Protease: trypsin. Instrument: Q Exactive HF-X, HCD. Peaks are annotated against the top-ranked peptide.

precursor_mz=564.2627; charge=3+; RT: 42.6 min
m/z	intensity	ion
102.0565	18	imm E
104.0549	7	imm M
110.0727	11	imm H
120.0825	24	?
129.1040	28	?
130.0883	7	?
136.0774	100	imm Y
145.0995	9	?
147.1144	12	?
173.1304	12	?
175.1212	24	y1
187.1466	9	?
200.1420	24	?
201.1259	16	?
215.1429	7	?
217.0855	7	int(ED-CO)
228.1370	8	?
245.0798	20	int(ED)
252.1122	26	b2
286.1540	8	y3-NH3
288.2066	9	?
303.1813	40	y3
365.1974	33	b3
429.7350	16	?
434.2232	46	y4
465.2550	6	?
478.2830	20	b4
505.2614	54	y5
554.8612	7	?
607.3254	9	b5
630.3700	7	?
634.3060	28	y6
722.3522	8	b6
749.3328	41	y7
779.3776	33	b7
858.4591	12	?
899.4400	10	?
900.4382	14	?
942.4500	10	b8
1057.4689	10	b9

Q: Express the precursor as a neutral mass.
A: 1689.766 Da, where the mass equals 3 times (m/z − 1.00728).

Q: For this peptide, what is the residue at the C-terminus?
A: The residue is arginine (R).

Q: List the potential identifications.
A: NHLIEDGYDEAMGAR
Estimated probability: 99%
Could also be: none found

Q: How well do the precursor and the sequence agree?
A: Calculated m/z 564.2545 implies an error of +14.5 ppm.

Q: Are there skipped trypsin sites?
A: There are none.

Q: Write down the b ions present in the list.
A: b2, b3, b4, b5, b6, b7, b8 and b9.